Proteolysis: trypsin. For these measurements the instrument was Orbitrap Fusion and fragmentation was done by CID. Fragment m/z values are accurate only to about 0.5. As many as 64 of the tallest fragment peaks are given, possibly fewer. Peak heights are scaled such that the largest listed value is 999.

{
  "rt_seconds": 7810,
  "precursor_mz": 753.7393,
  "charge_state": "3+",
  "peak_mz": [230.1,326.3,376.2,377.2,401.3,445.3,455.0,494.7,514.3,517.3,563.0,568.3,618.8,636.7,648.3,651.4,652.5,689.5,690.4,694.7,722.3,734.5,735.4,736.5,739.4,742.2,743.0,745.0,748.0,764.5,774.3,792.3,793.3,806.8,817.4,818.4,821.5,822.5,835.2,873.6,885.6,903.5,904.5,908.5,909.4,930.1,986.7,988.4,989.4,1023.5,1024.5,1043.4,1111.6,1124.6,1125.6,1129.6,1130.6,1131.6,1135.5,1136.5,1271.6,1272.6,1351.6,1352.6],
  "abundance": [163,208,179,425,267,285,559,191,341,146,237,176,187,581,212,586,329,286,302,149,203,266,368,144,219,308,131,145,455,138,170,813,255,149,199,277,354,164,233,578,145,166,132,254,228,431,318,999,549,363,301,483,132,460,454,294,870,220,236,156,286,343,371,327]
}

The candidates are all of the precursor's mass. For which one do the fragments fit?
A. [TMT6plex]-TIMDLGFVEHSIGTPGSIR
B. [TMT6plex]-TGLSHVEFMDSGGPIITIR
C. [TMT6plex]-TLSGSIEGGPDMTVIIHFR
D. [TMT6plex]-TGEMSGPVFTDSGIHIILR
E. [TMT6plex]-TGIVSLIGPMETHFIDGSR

Option D: [TMT6plex]-TGEMSGPVFTDSGIHIILR. Matches (b and y ions) = 5 for A, 5 for B, 7 for C, 26 for D and 2 for E.

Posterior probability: 0.99
Ion assignments:
988.4	b8
792.3	b6
651.4	y5
636.7	y11^2+
873.6	b15^2+
455.0	y8^2+
989.4	b8 M+1
1043.4	b18^2+
1124.6	y10
748.0	p-H2O^3+
930.1	b16^2+
1351.6	b11
735.4	b5
1023.5	y9
821.5	y7
514.3	y4
652.5	y5 M+1
1352.6	b11 M+1
986.7	b17^2+
1024.5	y9 M+1
1271.6	y11
445.3	b7^2+
401.3	y3
734.5	y13^2+
793.3	b6 M+1
908.5	y8
563.0	y10^2+
1135.5	b9
739.4	b13-H2O^2+
648.3	b4
326.3	y5^2+
494.7	b8^2+
618.8	b10^2+
568.3	b9^2+
774.3	b6-H2O
822.5	y7 M+1
1136.5	b9 M+1
806.8	y15^2+
517.3	b3
736.5	b5 M+1
764.5	y6